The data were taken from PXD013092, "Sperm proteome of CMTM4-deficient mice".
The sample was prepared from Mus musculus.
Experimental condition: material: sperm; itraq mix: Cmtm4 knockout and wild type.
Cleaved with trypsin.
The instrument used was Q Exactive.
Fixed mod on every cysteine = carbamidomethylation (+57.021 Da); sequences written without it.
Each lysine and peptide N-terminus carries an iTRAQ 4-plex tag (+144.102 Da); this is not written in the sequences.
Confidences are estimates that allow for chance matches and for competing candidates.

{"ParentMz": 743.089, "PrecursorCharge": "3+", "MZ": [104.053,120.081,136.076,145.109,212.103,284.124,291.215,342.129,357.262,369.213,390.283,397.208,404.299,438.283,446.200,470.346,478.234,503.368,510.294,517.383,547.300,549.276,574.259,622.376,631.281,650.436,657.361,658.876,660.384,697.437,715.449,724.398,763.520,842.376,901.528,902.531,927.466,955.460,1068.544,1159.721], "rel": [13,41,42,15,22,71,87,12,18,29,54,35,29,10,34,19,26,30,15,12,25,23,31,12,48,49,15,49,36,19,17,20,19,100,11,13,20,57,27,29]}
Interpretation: EGDQGPNIIPADIIFIVK
Chance of being right: 99%
Modifications: only the fixed ones
Theoretical neutral mass: 2226.2504 Da
Intensity explained: 65%
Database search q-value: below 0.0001
Taxon: Mus musculus
Fragment ions: [(120.081, "imm F"), (145.109, "tag ion"), (212.103, "int. PN"), (284.124, "int. PAD"), (291.215, "y1"), (390.283, "y2"), (397.208, "int. IPAD"), (446.200, "b3"), (503.368, "y3"), (510.294, "int. PADII"), (574.259, "b4"), (631.281, "b5"), (650.436, "y4"), (657.361, "int. PADIIF"), (763.520, "y5"), (842.376, "b7"), (927.466, "a8"), (955.460, "b8"), (1068.544, "b9"), (1159.721, "y9")]